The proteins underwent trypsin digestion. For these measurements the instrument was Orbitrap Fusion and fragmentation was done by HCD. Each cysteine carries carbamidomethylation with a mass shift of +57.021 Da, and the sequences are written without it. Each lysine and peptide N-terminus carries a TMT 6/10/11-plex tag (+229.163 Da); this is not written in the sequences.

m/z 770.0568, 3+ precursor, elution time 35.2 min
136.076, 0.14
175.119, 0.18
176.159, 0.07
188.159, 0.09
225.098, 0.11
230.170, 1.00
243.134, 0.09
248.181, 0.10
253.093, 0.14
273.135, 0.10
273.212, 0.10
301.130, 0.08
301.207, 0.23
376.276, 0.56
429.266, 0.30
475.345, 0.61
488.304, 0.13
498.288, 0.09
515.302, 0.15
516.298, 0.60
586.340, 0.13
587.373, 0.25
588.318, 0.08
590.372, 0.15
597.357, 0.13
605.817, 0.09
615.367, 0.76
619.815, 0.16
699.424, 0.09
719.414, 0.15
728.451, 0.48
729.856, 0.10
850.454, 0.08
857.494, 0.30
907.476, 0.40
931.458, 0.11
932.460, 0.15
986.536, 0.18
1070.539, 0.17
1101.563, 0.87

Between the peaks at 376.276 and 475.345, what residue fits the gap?
Gap of 99.069 observed, consistent with residue mass 99.068 for valine (V).

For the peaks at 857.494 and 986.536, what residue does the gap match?
Subtraction gives 129.042, which matches the residue mass of glutamate (E) (129.043).

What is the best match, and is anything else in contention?
AQSVLEEDHYGMEDVK (high)

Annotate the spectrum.
y1: 376.276
y2: 475.345
y3: 590.372
y4: 719.414
y5: 850.454
y6: 907.476
y7: 1070.539
b1: 301.207
b2: 429.266
b3: 516.298
b4: 615.367
b5: 728.451
b6: 857.494
b7: 986.536
b8: 1101.563
b9^2: 619.815
b11^2: 729.856
b3-18: 498.288
b4-18: 597.357
a1: 273.212
a3: 488.304
a4: 587.373
internal DH-28: 225.098
internal LE: 243.134
internal DH: 253.093
internal HY-28: 273.135
internal HY: 301.130
Imm-Y: 136.076
whole tag: 230.170

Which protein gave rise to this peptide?
Lon protease homolog, mitochondrial (Lonp1, Q924S5), residues 473 to 488.

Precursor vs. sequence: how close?
Theoretical m/z 770.0559; mass error +1.2 ppm.